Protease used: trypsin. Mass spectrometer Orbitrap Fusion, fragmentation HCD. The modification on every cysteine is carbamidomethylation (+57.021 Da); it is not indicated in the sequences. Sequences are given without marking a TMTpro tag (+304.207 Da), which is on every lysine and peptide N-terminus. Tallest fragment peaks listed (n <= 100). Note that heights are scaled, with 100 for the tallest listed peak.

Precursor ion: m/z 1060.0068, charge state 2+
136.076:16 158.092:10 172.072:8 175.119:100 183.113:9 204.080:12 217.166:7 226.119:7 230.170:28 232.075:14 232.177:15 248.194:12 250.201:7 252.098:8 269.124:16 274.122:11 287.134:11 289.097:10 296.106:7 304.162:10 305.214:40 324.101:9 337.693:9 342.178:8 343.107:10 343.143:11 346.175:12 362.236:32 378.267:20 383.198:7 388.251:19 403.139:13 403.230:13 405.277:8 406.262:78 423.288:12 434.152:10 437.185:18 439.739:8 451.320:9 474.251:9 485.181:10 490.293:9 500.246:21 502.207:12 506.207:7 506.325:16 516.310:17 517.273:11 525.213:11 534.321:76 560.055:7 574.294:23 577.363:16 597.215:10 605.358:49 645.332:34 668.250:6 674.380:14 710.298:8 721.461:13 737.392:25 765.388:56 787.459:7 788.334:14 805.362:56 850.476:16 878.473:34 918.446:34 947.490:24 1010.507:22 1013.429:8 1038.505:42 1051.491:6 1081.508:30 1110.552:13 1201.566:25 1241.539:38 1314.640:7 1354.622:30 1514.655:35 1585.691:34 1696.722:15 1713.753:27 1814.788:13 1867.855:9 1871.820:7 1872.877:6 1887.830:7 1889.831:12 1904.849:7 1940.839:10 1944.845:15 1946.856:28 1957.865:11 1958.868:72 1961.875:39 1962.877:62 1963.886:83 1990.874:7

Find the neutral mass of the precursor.
(m/z − 1.00728) × 2 = 2117.999 Da.

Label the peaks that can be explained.
175.119 -> y1 +R; 304.162 -> y2 +E; 403.230 -> y3 +V; 517.273 -> y4 +N; 574.294 -> y5 +G; 645.332 -> y6 +A; 805.362 -> y7 +C; 918.446 -> y8 +I; 1081.508 -> y9 +Y; 1241.539 -> y10 +C; 1354.622 -> y11 +L; 1514.655 -> y12 +C; 1585.691 -> y13 +A; 1713.753 -> y14 +Q; 406.262 -> b1 +T; 534.321 -> b2 +Q; 605.358 -> b3 +A; 765.388 -> b4 +C; 878.473 -> b5 +L; 1038.505 -> b6 +C; 1201.566 -> b7 +Y; 1314.640 -> b8 +I; 158.092 -> y1-NH3; 287.134 -> y2-NH3; 500.246 -> y4-NH3; 788.334 -> y7-NH3; 1696.722 -> y14-NH3; 516.310 -> b2-H2O; 378.267 -> a1; 506.325 -> a2; 577.363 -> a3; 737.392 -> a4; 850.476 -> a5; 1010.507 -> a6; 1051.491 -> parent-NH3++; 172.072 -> int. GN; 204.080 -> int. AC-CO; 232.075 -> int. AC; 274.122 -> int. CL; 289.097 -> int. CAG; 296.106 -> int. CY-CO; 324.101 -> int. CY; 342.178 -> int. AGNV; 403.139 -> int. CAGN; 434.152 -> int. CLC; 437.185 -> int. LCY; 597.215 -> int. CLCY; 136.076 -> immonium Y; 305.214 -> intact tag

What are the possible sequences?
TQACLCYICAGNVER
Est. probability: 99%
Alternatives: none in contention